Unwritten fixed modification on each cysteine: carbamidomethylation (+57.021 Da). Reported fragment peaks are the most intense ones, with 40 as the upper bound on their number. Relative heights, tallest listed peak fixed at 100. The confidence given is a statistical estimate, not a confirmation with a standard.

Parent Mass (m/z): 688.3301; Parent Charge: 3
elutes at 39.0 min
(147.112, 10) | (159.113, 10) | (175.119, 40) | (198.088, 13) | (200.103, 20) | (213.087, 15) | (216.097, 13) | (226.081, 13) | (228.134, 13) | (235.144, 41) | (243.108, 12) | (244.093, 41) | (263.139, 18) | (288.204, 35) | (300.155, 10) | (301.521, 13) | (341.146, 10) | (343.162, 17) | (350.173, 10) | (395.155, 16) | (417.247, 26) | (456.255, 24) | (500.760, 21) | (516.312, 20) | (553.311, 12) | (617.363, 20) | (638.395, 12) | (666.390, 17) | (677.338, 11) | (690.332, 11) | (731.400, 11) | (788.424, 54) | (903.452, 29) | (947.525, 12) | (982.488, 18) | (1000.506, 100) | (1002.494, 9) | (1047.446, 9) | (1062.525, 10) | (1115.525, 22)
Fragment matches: 175.12 = y1 +R; 288.20 = y2 +L; 417.25 = y3 +E; 516.31 = y4 +V; 617.36 = y5 +T; 731.40 = y6 +N; 788.42 = y7 +G; 903.45 = y8 +D; 1000.51 = y9 +P; 500.76 = y9++; 1115.53 = y10 +D; 244.09 = b3 +GDA; 982.49 = y9-H2O; 226.08 = b3-H2O; 216.10 = a3; 200.10 = internal-AQ; 213.09 = internal-DP; 228.13 = internal-VQ; 235.14 = internal-VY-CO; 263.14 = internal-VY; 341.15 = internal-QDP; 343.16 = internal-VQD; 350.17 = internal-SVY
Best match: GDAQSVYVQDPDGNTVELR, probability 99%
Mods: none
Elemental formula: C86H135N25O34
Calculated monoisotopic mass: 2061.9603 Da
Cleavages seen: 11 of 18
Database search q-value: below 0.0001
Measured neutral mass: 2061.968 Da
Stretches of unproven order: G1-A3, Q4-Q9

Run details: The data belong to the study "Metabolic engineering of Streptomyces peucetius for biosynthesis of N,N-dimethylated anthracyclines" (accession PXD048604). Source organism: Streptomyces peucetius subsp. caesius. Proteins were proteolysed with trypsin. The measurements used Q Exactive HF as the mass spectrometer and HCD for fragmentation.